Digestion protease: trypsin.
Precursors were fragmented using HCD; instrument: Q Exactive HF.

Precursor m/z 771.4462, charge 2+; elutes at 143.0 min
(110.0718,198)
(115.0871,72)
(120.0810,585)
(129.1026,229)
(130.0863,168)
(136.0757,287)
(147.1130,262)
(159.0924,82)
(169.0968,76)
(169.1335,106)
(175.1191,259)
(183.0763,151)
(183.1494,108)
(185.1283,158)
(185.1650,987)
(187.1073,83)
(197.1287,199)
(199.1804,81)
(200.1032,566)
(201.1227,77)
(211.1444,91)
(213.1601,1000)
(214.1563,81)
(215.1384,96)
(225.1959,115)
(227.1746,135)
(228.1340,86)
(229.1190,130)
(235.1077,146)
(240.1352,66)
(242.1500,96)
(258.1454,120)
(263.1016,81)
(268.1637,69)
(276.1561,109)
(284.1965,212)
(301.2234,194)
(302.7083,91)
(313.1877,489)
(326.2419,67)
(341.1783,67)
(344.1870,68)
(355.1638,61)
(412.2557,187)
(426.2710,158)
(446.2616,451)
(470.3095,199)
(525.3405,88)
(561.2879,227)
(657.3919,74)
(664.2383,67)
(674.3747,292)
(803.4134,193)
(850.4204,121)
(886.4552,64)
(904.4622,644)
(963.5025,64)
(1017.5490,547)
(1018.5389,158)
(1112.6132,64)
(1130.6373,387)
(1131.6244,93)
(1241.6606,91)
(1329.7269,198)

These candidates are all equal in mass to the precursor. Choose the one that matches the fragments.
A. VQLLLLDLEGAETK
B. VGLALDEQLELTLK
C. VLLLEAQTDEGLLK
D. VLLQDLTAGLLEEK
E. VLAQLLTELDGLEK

The answer is E, VLAQLLTELDGLEK.

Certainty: secure, 99%
Annotation:
  147.1130 y1
  276.1561 y2
  446.2616 y4
  561.2879 y5
  674.3747 y6
  803.4134 y7
  904.4622 y8
  1017.5490 y9
  1130.6373 y10
  1329.7269 y12
  213.1601 b2
  284.1965 b3
  412.2557 b4
  525.3405 b5
  129.1026 y1-H2O
  130.0863 y1-NH3
  258.1454 y2-H2O
  886.4552 y8-H2O
  1112.6132 y10-H2O
  1241.6606 y11-NH3
  185.1650 a2
  185.1283 int. LA
  197.1287 int. LT-H2O
  199.1804 int. LL-CO
  200.1032 int. AQ
  201.1227 int. LD-CO
  214.1563 int. QL-CO
  215.1384 int. LT
  227.1746 int. LL
  229.1190 int. LD
  242.1500 int. QL
  313.1877 int. LAQ
  426.2710 int. LAQL